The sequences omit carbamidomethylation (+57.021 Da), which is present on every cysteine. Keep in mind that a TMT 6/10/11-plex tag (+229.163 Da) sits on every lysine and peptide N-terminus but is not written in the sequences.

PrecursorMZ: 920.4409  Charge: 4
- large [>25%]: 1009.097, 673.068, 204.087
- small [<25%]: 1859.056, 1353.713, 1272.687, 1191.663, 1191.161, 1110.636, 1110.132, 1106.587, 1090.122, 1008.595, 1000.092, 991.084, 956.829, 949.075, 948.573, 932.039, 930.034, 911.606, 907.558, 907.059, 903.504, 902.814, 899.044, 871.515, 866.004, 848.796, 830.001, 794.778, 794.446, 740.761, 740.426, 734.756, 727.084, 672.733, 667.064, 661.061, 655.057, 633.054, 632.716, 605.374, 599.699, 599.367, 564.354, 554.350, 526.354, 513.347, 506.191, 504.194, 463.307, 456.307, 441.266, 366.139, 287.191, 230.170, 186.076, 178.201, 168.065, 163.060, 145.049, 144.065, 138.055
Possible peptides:
  GPGIKPN(HexNAc2Hex9)QTSK, probability 0.90
Mods: an N-glycan of composition HexNAc2Hex9 on N7
Chemical formula: C142[13C]12H259N20[15N]3O77
Precursor mass error: -0.7 ppm
Intensity explained: 68%
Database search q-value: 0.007
From protein: N-acetylglucosamine-6-sulfatase (Gns, Q8BFR4)
Protein positions: 348-358
Residues whose order the peaks leave open: P2-G3, P6-Q8, S10-K11
Fragment assignments:
138.055: ox HexNAc fragment
144.065: ox HexNAc fragment
168.065: ox HexNAc-2H2O
186.076: ox HexNAc-H2O
204.087: ox HexNAc
230.170: whole tag
287.191: b1
366.139: ox HexHexNAc
441.266: b3
456.307: b5++
463.307: y2
526.354: a4
554.350: b4
564.354: y3
605.374: Y0+++
673.068: Y1+++
740.761: Y2+++
794.778: Y3+++
848.796: Y4+++
902.814: Y5+++
903.504: y6
907.558: Y0++
911.606: b5
1009.097: Y1++
1110.636: Y2++
1191.663: Y3++
1272.687: Y4++
1353.713: Y5++

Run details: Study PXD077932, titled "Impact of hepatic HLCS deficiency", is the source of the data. The sample material stems from Mus musculus. Digestion enzyme: trypsin. MS instrument: Orbitrap Fusion Lumos | fragmentation: HCD.